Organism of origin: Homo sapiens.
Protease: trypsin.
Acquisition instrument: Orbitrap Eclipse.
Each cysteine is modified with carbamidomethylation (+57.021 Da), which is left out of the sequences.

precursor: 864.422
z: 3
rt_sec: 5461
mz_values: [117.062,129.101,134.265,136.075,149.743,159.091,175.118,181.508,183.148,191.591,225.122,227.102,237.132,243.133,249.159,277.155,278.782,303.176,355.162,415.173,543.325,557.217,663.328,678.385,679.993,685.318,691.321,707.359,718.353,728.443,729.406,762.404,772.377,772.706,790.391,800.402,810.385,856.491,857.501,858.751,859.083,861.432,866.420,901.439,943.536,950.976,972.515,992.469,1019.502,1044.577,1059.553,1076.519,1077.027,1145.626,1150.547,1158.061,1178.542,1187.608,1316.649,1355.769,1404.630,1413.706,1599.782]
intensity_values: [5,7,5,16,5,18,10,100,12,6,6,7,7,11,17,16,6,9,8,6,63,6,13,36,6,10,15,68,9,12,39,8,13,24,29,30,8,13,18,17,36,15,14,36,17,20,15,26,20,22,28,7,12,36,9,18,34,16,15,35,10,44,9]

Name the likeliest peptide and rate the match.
{"YLYNHVAMWPEQSDKWPTAVR": "99%"}

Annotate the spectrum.
136.075 [immonium Y], 159.091 [immonium W], 175.118 [y1+], 227.102 [internal-PE], 237.132 [internal-HV], 249.159 [a2+], 277.155 [b2+], 355.162 [internal-PEQ], 415.173 [internal-YNH], 543.325 [y5+], 557.217 [internal-PEQSD], 663.328 [a5+], 685.318 [internal-PEQSDK], 691.321 [b5+], 707.359 [y12++], 729.406 [y6+], 772.377 [b6-H2O+], 790.391 [b6+], 800.402 [y13++], 810.385 [b13++], 857.501 [y7+], 858.751 [p-NH3+++], 859.083 [p-NH3+++ isotope], 861.432 [b7+], 901.439 [y15++], 950.976 [y16++], 972.515 [y8+], 992.469 [b8+], 1019.502 [y17++], 1059.553 [y9+], 1076.519 [y18++], 1077.027 [y18++ isotope], 1150.547 [b19-H2O++], 1158.061 [y19++], 1178.542 [b9+], 1187.608 [y10+], 1316.649 [y11+], 1404.630 [b11+], 1413.706 [y12+], 1599.782 [y13+]

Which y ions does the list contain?
y1, y5, y6, y7, y8, y9, y10, y11, y12, y13, y15, y16, y17, y18 and y19.